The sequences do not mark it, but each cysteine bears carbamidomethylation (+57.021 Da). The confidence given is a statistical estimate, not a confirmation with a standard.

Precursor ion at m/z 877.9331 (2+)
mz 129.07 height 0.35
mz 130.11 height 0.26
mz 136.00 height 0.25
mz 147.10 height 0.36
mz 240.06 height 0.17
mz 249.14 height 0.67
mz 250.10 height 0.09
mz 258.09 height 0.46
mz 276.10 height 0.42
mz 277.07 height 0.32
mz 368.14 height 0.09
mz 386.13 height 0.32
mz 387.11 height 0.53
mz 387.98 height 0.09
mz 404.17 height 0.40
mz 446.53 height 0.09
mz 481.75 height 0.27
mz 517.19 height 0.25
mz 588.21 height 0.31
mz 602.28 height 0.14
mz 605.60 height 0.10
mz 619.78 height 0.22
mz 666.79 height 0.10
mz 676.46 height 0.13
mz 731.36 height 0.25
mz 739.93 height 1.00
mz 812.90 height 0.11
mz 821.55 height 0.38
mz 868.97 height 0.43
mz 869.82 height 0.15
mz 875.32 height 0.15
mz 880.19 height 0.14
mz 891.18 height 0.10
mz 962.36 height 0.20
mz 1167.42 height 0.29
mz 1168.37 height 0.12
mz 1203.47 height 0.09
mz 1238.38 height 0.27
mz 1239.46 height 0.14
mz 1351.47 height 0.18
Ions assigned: y1 +K = 147.10 | y2 +E = 276.10 | y3 +Q = 404.17 | y4 +I = 517.19 | y5 +A = 588.21 | y12 2+ = 739.93 | y13 2+ +Y = 821.55 | b7 = 875.32 | b9 +YE = 1167.42 | b10 +A = 1238.38 | b10 2+ = 619.78 | b11 +I = 1351.47 | b11 2+ = 676.46 | y1-H2O = 129.07 | y2-H2O = 258.09 | y3-H2O = 386.13 | y3-NH3 = 387.11 | a2 = 249.14 | p-H2O 2+ = 868.97 | Imm-Y = 136.00 | y3-NH3 isotope = 387.98 | b9 isotope = 1168.37 | b10 isotope = 1239.46
Sequence: IYPSREEYEAIQEK
Match confidence: 99%
Molecular formula: C78H119N19O27
Calculated mass: 1753.8523 Da
Matched intensity: 74%
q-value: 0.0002
Protein: E3 ubiquitin-protein ligase RING1 (Sce, Q9VB08)
Precursor neutral mass: 1753.852 Da
Residues the ladder does not order: P3-E7, Y8-E9

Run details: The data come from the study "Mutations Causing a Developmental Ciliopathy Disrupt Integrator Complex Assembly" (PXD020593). Organisms in this study: Drosophila melanogaster and Homo sapiens. Proteins were digested with trypsin. Tandem mass spectra were obtained on Orbitrap Fusion. Fragment masses are of low resolution, good to about 0.5 m/z.